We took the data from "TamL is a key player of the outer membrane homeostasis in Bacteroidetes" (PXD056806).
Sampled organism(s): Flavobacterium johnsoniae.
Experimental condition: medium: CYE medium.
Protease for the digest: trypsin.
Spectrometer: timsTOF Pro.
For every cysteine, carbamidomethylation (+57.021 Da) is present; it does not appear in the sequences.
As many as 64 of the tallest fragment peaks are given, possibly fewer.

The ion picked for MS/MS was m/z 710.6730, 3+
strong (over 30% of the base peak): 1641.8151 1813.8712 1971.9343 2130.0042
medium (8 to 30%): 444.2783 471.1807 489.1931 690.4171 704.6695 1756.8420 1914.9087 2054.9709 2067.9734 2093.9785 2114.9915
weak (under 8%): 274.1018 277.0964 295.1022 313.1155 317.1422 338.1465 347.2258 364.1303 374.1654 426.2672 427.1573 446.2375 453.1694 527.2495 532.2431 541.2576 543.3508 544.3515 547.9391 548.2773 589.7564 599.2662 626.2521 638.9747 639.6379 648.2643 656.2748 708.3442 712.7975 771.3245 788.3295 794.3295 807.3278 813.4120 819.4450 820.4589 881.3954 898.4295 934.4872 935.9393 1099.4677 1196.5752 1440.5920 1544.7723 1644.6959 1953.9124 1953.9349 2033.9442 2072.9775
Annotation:
347.2258  y3
444.2783  y4
543.3508  y5
690.4171  y6
819.4450  y7
934.4872  y8
1196.5752  y10
1544.7723  y13
1641.8151  y14
1756.8420  y15
1813.8712  y16
1914.9087  y17
638.9747  y17^3+
1971.9343  y18
2072.9775  y19
317.1422  b4
374.1654  b5
489.1931  b6
541.2576  b11^2+
656.2748  b13^2+
1440.5920  b14
794.3295  b15^2+
426.2672  y4-H2O
898.4295  y16-H2O^2+
1953.9124  y18-H2O
2054.9709  y19-H2O
471.1807  b6-H2O
788.3295  b9-H2O
532.2431  b11-H2O^2+
589.7564  b12-H2O^2+
704.6695  precursor-H2O^3+
2130.0042  precursor
274.1018  internal TGD
446.2375  internal PGYK
Top hit: GTGTGDPGYKFDDEFVPSLK 99%
PTMs: none; Calculated monoisotopic mass: 2128.9953 Da; Share of listed intensity explained: 80%; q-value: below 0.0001; From protein: Peptidyl-prolyl cis-trans isomerase (SAMN05444388_10670, A0A1M5PVV8); Residues: 73-92; Species: Flavobacterium johnsoniae; Measured neutral mass: 2128.997 Da; Stretches of unproven order: G8-K10, S18-K20